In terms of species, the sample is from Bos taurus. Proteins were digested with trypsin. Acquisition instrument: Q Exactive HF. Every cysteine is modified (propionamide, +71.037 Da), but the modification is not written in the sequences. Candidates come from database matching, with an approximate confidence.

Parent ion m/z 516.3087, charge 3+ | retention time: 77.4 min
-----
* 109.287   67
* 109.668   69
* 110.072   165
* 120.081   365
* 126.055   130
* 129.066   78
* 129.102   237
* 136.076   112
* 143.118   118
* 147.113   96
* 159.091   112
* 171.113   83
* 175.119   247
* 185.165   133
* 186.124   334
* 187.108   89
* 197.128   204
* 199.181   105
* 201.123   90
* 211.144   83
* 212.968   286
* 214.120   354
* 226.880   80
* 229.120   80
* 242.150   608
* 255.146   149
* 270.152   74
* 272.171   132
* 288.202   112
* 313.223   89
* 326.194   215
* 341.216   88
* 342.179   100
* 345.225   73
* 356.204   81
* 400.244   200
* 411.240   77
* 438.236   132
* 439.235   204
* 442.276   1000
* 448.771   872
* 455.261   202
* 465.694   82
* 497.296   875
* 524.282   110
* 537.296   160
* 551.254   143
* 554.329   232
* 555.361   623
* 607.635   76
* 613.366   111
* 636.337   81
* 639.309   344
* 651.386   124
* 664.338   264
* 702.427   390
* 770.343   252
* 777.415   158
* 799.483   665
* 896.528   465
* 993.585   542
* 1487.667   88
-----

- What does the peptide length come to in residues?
  The peptide is 15 residues long.

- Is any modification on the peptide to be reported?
  None to report.

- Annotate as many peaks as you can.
  175.119: y1 | 272.171: y2 | 442.276: y4 | 555.361: y5 | 702.427: y6 | 799.483: y7 | 400.244: y7^2 | 896.528: y8 | 448.771: y8^2 | 993.585: y9 | 497.296: y9^2 | 129.066: b2 | 242.150: b3 | 341.216: b4 | 455.261: b5 | 554.329: b6 | 651.386: b7 | 255.146: y2-17 | 438.236: b5-17 | 537.296: b6-17 | 313.223: a4 | 143.118: int. LG-28 | 171.113: int. LG | 186.124: int. VN-28 | 197.128: int. VP | 211.144: int. LP | 214.120: int. VN | 342.179: int. PPF | 439.235: int. PPPF | 120.081: imm F

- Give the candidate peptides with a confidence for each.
  #1 GALVNVPPPFLGLPR - 0.99

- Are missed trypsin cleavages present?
  No.

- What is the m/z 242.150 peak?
  At m/z 242.150 the ion is b3, which denotes the first 3 residues (GAL), charge 1+.

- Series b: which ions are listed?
  b2, b3, b4, b5, b6 and b7.